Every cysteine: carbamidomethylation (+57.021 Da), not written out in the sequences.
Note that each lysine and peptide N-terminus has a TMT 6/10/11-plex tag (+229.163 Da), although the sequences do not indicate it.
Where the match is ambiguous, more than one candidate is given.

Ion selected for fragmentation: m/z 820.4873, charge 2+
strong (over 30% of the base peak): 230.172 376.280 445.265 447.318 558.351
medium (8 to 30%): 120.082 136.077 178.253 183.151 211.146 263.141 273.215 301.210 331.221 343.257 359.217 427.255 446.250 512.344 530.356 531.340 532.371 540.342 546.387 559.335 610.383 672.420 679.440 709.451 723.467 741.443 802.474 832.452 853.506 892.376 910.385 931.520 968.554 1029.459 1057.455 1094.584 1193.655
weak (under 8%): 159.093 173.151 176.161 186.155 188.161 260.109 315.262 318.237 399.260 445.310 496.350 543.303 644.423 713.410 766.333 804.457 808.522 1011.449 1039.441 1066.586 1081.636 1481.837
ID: ESLICVYVAK [near certain, 99%]
Mods: only the fixed ones
Molecular formula: C69[13C]8H128N14[15N]2O20S
Explained intensity: 46%
Bond coverage: 9 of 9
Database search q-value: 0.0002
From protein: Ribosomal protein L7AE family protein (Dhaf_0416, B8G1W0)
Protein's organism: Desulfitobacterium hafniense
Measured neutral mass: 1638.960 Da
Stretches of unproven order: none
Peak identities:
tag ion	230.172
y1	376.280
y2	447.318
b3	559.335
imm Y	136.077
b5	832.452
b1	359.217
b2	446.250
b4	672.420
b6	931.520
a3	531.340
b7	1094.584
y4	709.451
y6	968.554
a1	331.221
y3	546.387
b8	1193.655
a5	804.457
y7	1081.636
a4	644.423
y5	808.522
a7	1066.586

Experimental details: Species sampled: Desulfitobacterium hafniense DCB-2. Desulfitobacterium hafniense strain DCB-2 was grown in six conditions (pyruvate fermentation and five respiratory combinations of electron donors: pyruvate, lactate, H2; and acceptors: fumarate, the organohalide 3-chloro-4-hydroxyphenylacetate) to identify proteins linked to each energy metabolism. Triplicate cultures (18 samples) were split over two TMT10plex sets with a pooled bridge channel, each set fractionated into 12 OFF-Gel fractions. Experimental condition: strain: DCB-2; material: cells; extract: OFF-Gel peptide fraction; fraction: 07. The proteins had been digested by trypsin. MS/MS on Orbitrap Fusion Lumos, fragmentation by HCD.